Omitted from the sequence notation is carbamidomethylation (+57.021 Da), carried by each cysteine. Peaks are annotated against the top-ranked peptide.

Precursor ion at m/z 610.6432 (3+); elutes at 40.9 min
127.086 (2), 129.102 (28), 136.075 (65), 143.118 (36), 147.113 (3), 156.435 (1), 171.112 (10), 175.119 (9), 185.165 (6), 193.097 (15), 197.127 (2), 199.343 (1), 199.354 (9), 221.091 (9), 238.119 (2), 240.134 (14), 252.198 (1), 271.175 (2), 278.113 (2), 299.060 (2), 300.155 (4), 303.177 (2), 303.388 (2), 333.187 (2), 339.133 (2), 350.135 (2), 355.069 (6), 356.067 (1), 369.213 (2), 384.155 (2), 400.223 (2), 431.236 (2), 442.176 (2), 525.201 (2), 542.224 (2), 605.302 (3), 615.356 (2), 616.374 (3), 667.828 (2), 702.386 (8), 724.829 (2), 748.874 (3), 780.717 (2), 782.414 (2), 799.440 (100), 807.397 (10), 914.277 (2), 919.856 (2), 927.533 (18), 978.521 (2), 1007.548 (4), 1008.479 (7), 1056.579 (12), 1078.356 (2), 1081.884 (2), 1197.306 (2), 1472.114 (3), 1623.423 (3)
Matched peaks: 136.08 imm. Y, 143.12 a2, 171.11 b2, 175.12 y1, 193.10 int(YG-28), 221.09 int(YG), 278.11 int(GYG), 303.18 y2, 350.14 int(GYE), 369.21 int(PSAI), 384.16 int(YGY), 400.22 y7^2+, 431.24 y3, 615.36 y5, 702.39 y6, 748.87 y13^2+, 782.41 y7-17, 799.44 y7, 927.53 y8, 1056.58 y9
Shortlist:
  GIYGYGYEKPSAIQQR [firm, 99%]
Modified residues: none; Chemical formula: C83H124N22O25; Intensity explained: 67%; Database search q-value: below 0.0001; Protein: RNA helicase (G4LXB6); Location: 33-48; Protein's organism: Schistosoma mansoni; Measured neutral mass: 1828.908 Da; Order taken from the database: G1-I2, G4-Y7, A12-I13

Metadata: The sample under study is from Schistosoma mansoni. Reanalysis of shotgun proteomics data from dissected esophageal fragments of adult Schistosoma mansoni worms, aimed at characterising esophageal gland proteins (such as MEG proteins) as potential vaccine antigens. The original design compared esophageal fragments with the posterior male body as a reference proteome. Conditions of this sample: material: esophageal fragment of adult worm; time: adult, 45 days after mouse infection. The proteins had been digested by trypsin. Acquired on Q Exactive HF.